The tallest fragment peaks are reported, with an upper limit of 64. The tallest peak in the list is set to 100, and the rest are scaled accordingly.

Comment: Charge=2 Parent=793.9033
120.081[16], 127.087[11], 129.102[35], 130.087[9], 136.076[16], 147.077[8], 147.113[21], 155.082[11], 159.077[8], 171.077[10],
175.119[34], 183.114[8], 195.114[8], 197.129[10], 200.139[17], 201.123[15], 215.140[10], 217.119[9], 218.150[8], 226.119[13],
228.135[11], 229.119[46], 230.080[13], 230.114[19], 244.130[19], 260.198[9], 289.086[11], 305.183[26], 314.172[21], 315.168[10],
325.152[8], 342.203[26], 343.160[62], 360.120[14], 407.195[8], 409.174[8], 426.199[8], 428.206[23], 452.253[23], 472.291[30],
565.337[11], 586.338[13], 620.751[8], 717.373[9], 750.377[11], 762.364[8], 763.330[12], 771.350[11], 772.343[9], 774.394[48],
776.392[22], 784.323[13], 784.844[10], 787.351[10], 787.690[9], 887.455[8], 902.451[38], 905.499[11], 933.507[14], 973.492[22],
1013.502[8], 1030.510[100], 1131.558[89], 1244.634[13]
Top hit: none found

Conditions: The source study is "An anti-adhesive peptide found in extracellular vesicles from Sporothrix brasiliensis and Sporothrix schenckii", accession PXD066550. This one is from Sporothrix sp. Enzyme: trypsin. Spectra were acquired by HCD fragmentation; the instrument was Orbitrap Exploris 480.